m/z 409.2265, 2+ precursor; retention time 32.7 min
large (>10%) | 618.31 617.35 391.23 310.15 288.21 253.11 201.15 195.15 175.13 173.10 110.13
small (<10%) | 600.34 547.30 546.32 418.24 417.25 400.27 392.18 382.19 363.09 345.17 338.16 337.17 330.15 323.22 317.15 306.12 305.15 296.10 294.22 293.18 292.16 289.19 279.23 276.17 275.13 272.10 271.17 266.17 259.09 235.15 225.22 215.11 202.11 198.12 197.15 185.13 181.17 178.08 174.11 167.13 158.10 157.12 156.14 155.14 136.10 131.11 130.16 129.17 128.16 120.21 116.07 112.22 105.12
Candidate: SIAEELR
Posterior probability: 0.50
Other possibilities: SLAEELR (0.50)
Measured neutral mass: 816.438 Da
Annotation (best match): y_1-NH3 158.10, a_2 173.10, y_1 175.13, b_2 201.15, y_2-NH3 271.17, y_2 288.21, y_3 417.25, y_3 M+1 418.24, y_4 546.32, y_4 M+1 547.30, y_5-NH3 600.34, y_5 617.35, y_5 M+1 618.31

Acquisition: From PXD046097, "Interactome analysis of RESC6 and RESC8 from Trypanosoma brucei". The biological material was derived from Trypanosoma brucei. Sample conditions: strain: procyclic form 29-13; material: mitochondrial extract; extract: streptavidin pulldown of biotinylated proteins; genotype: RESC8-TurboID, RESC14 RNAi. Digest: trypsin. Instrument and fragmentation method: Orbitrap Fusion Lumos, HCD. Fragment tolerance: 0.5 m/z.